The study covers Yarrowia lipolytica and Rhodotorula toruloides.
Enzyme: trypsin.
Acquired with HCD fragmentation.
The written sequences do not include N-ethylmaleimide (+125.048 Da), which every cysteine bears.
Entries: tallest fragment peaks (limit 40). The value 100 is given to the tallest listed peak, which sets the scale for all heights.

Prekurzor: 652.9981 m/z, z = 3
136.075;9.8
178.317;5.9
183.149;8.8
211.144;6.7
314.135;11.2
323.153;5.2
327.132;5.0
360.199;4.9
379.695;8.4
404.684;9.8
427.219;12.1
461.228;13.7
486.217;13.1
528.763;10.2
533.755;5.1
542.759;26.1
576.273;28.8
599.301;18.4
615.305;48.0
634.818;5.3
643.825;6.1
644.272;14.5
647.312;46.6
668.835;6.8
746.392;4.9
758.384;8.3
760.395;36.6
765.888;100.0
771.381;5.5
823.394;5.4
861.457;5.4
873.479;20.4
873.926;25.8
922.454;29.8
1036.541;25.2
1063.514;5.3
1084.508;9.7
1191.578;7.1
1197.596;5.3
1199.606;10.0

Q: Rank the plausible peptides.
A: LPTDPPHYYLLASENAR (99%)

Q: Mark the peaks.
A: 136.075 = Y immonium, 183.149 = a2, 211.144 = b2, 314.135 = PTD internal, 327.132 = YY internal, 360.199 = y3, 379.695 = b7²⁺, 427.219 = b4, 461.228 = b8²⁺, 533.755 = b9-H2O²⁺, 542.759 = b9²⁺, 576.273 = y5, 599.301 = b10²⁺, 615.305 = y16³⁺, 647.312 = y6, 668.835 = y11²⁺, 758.384 = b7, 760.395 = y7, 765.888 = y13²⁺, 771.381 = PPHYYL internal, 873.479 = y8, 873.926 = y15²⁺, 922.454 = y16²⁺, 1036.541 = y9, 1084.508 = b9, 1197.596 = b10, 1199.606 = y10